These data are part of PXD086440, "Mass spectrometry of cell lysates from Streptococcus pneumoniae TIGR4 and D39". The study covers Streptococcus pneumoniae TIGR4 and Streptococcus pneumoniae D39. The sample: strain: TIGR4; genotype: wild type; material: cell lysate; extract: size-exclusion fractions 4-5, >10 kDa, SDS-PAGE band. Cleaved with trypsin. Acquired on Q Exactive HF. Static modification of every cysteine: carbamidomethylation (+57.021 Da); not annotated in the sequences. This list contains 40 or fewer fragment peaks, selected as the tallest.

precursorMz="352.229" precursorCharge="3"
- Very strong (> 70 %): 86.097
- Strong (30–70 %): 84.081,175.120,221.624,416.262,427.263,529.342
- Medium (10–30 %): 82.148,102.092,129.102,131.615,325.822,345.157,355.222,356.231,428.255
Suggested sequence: KQVAVLQIR (99%)
Formula: C47H87N15O12
Theoretical neutral mass: 1053.6659 Da
Bonds covered: 5 of 8
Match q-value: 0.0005
Precursor neutral mass: 1053.665 Da
Explained peaks: {"imm(K-NH3)": 84.081, "imm(L/I)": 86.097, "y1": 175.120, "b3": 356.231, "y3": 416.262, "b4": 427.263, "y4": 529.342}